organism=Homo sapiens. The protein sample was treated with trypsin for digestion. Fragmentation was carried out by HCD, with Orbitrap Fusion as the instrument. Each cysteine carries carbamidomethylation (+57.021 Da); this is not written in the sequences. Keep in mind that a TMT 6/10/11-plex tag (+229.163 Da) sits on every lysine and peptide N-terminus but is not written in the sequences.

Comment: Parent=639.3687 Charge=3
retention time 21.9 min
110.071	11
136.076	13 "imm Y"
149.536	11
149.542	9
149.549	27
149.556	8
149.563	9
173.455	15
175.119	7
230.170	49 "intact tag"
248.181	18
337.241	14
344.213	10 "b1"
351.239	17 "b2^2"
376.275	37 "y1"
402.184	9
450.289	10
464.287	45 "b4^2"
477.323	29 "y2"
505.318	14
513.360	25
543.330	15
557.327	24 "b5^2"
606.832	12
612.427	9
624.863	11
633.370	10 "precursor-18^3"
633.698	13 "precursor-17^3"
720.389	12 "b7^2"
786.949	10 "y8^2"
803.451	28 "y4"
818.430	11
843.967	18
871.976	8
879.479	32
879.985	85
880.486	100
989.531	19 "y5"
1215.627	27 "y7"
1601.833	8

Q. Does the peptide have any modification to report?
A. None to report.

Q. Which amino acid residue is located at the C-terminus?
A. Residue: lysine (K).

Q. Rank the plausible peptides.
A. NKPEWYYTK [high, 99%]

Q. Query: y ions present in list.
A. y1, y2, y4, y5, y7 and y8.

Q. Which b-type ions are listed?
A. b1, b2, b4, b5 and b7.

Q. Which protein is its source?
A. Glutathione S-transferase omega-2 (GSTO2, Q9H4Y5), residues 58 to 66.